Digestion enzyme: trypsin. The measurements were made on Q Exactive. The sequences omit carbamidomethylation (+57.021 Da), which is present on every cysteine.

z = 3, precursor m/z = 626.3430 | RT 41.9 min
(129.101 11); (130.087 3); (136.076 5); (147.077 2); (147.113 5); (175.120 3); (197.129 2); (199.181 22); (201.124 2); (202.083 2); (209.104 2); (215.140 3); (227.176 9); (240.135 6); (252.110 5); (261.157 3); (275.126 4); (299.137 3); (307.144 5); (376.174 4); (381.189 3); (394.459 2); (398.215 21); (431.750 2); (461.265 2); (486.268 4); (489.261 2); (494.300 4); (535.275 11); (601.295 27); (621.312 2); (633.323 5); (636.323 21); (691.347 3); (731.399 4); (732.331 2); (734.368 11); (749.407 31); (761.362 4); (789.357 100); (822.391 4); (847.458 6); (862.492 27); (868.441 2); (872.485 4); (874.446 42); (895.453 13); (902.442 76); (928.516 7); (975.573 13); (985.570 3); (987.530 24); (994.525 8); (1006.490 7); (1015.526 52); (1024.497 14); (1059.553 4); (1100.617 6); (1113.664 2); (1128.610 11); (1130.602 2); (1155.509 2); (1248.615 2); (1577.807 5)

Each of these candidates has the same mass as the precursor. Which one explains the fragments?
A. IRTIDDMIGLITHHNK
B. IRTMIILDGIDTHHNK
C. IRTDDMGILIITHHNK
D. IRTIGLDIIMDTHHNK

C = IRTDDMGILIITHHNK.

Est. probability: 98%
Peak annotations:
147.113 y1+
261.157 y2+
398.215 y3+
535.275 y4+
636.323 y5+
749.407 y6+
862.492 y7+
431.750 y7++
975.573 y8+
486.268 b4+
601.295 b5+
732.331 b6+
789.357 b7+
902.442 b8+
1015.526 b9+
1128.610 b10+
129.101 y1-H2O+
130.087 y1-NH3+
381.189 y3-NH3+
731.399 y6-H2O+
761.362 a7+
874.446 a8+
987.530 a9+
1100.617 a10+
197.129 int IT-H2O
199.181 int IL-CO
215.140 int IT
227.176 int IL
252.110 int HN
275.126 int HH
376.174 int THH
489.261 int ITHH
Probably mixed in: ASVFITGESGVGK, charge 2, m/z 626.33; its peaks: y7+ 633.323, y8+ 734.368, y9+ 847.458, y10+ 994.525